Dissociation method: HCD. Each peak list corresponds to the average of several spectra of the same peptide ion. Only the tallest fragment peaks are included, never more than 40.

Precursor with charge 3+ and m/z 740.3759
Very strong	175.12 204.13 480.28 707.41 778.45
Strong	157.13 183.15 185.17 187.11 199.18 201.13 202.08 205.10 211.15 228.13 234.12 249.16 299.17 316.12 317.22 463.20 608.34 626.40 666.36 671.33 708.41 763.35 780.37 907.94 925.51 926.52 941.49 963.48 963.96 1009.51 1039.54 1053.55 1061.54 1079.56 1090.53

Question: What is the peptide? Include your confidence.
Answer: NSNFFGLVDGL[+15.9949]NFAVQYLGK
Probability correct: 0.99

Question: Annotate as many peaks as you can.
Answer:
y2-NH3 187.11
b2 202.08
y2 204.13
internal-FG 205.10
internal-VQ 228.13
internal-AVQ 299.17
b3 316.12
y3 317.22
b4 463.20
y4 480.28
y5 608.34
y6 707.41
y6 isotope 708.41
b7-NH3 763.35
y7 778.45
b7 780.37
y8 925.51
y8 isotope 926.52
y18++ 1009.51
y9 1039.54

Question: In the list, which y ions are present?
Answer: y2, y3, y4, y5, y6, y7, y8, y9 and y18.

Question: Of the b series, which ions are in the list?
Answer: b2, b3, b4 and b7.

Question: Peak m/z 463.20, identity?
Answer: The peak at m/z 463.20 is b4: the first 4 residues (NSNF), charge 1+.

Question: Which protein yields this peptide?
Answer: Outer membrane porin F (ompF, P02931), residues 163 to 182.